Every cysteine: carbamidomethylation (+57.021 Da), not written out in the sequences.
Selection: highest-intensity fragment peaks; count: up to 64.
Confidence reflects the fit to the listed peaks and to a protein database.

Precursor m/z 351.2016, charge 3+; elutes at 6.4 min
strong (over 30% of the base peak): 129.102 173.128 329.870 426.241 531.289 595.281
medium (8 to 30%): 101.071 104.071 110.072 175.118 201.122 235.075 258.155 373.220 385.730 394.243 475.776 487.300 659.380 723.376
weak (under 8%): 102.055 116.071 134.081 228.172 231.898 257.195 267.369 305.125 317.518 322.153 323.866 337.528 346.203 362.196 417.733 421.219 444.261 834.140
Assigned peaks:
mz,ion
173.13,a2
175.12,y1
201.12,b2
228.17,VK internal
257.20,KK internal
258.16,y2-CH4SO
305.13,y2-NH3
317.52,y8 3+
322.15,y2
329.87,precursor-CH4SO 3+
362.20,y6 2+
394.24,y7-CH4SO 2+
417.73,y7-NH3 2+
421.22,y3
426.24,y7 2+
475.78,y8 2+
531.29,y5-CH4SO
595.28,y5
659.38,y6-CH4SO
723.38,y6
Ranking:
* TVKKSSVM[Oxidation]R: 99%
Modifications: oxidation on M8 | Monoisotopic mass: 1050.5856 Da | Intensity explained: 65% | Protein: Lamin-B2 (LMNB2, Q03252) | Protein positions: 576-584 | Organism: Homo sapiens | Neutral mass: 1050.583 Da

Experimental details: The biological material was derived from Homo sapiens. Tandem mass spectra were obtained by HCD.